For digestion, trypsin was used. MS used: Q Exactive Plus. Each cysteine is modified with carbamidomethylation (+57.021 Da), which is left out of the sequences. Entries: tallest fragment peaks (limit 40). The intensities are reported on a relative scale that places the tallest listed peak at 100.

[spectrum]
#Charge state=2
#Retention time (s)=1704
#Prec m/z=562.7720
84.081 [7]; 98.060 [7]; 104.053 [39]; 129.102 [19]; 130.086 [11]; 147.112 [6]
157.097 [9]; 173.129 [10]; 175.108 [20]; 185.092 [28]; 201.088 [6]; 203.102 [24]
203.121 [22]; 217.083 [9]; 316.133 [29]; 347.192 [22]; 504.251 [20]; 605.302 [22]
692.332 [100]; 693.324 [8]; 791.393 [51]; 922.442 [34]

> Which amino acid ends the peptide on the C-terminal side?
Arginine [R].

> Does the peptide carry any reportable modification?
Nope.

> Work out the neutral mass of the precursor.
The calculation (m/z − 1.00728) × 2 returns 1123.529 Da.

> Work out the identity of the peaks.
104.053,imm M
175.108,a2
185.092,b2-H2O
203.102,b2
316.133,b3-H2O
504.251,y4
605.302,y5
692.332,y6
791.393,y7
922.442,y8

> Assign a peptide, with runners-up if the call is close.
TTMVSTSQNR
How sure: 0.99

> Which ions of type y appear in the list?
y4, y5, y6, y7 and y8.

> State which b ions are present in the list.
b2.

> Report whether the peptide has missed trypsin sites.
Missed cleavages: none.